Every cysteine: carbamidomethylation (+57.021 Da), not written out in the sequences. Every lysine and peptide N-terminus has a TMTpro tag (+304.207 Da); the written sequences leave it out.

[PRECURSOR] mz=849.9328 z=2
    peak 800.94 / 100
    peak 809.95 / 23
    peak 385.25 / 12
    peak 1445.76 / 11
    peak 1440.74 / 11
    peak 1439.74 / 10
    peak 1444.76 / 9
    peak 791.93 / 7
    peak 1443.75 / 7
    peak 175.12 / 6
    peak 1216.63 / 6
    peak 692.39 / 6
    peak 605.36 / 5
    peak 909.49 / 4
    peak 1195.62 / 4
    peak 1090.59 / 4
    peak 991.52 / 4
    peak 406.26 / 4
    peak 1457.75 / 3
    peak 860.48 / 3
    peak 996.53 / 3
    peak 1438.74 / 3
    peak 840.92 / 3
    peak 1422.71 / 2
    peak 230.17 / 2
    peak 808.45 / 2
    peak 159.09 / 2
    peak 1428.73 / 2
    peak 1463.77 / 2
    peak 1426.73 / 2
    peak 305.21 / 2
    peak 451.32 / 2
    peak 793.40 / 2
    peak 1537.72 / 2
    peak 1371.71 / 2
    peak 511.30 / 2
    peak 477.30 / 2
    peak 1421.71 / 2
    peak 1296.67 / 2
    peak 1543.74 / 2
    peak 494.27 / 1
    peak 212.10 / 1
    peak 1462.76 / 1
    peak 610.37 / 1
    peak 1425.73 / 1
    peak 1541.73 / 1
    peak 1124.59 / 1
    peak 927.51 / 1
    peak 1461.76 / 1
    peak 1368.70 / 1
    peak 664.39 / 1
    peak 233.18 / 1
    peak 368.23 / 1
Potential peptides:
  TAQSPAMVGS[Phospho]PIR: very high
Mods: phosphorylation on S10; Molecular formula: C63[13C]7H121N18[15N]2O24PS; Calculated mass: 1697.8496 Da; Error: +0.8 ppm; Matched intensity: 58%; Backbone bonds with an ion: 9 of 12; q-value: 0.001; Source protein: Transcription initiation factor TFIID subunit 3 (TAF3, Q5VWG9); Residues whose order the peaks leave open: P5-A6, G9-S10, P11-I12
Explained peaks: 800.94: precursor-H3PO4^2, 385.25: y3, 175.12: y1, 1216.63: b10-H3PO4, 692.39: b4, 605.36: b3, 909.49: y9-H3PO4, 1195.62: y12-H3PO4, 1090.59: b8, 991.52: b7, 406.26: b1, 860.48: b6, 996.53: y10-H3PO4, 840.92: precursor-H2O^2, 305.21: whole tag, 511.30: y5-H3PO4, 477.30: b2, 610.37: y6-H3PO4, 1124.59: y11-H3PO4, 664.39: a4, 368.23: y3-NH3

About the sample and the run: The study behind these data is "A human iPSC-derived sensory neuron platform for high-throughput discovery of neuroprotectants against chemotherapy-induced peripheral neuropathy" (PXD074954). The sample material stems from Homo sapiens. Recorded for this sample: run type: fraction series; extract: Fe-NTA phosphopeptide enrichment; fraction: 4. Proteolytic enzyme: trypsin. Fragmentation by HCD; spectra measured on Orbitrap Ascend.